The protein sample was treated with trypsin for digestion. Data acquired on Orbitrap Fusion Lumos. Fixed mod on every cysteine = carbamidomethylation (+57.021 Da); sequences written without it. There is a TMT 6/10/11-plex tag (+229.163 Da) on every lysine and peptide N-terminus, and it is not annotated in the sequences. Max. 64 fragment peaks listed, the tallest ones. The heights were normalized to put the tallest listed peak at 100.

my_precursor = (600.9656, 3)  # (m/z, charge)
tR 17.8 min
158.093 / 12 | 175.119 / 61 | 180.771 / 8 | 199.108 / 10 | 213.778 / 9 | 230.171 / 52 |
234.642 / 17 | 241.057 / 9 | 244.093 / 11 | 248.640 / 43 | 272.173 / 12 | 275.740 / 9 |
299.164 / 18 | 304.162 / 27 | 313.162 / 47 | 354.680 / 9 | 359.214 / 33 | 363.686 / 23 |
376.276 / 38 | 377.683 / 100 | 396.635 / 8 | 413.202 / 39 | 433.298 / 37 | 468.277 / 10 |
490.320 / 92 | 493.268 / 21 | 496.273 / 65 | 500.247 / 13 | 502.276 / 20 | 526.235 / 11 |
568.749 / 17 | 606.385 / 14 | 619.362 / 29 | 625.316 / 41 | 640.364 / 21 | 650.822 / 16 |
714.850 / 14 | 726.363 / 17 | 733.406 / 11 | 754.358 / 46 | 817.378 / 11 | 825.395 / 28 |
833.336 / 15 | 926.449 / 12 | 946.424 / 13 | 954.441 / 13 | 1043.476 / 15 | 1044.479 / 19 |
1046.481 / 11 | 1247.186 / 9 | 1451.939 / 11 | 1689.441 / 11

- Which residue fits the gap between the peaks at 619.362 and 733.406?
  A gap of 114.044 fits asparagine (N), residue mass 114.043.

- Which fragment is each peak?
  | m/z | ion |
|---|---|
| 230.171 | tag ion |
| 244.093 | internal EN |
| 248.640 | b2(2+) |
| 313.162 | b3(2+) |
| 359.214 | b1 |
| 376.276 | y1 |
| 377.683 | b4(2+) |
| 413.202 | b5(2+) |
| 433.298 | y2 |
| 468.277 | a2 |
| 490.320 | y3 |
| 496.273 | b2 |
| 526.235 | b7-NH3(2+) |
| 619.362 | y4 |
| 625.316 | b3 |
| 726.363 | a4 |
| 733.406 | y5 |
| 754.358 | b4 |
| 825.395 | b5 |
| 926.449 | a6 |
| 954.441 | b6 |

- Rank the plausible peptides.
  EHEEAENNEGGK
Estimated probability: 99%

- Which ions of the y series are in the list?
  y1, y2, y3, y4 and y5.

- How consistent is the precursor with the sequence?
  Calculation gives m/z 600.9637, hence an error of +3.2 ppm.

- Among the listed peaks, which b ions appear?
  b1, b2, b3, b4, b5 and b6.

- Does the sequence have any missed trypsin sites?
  No site was missed.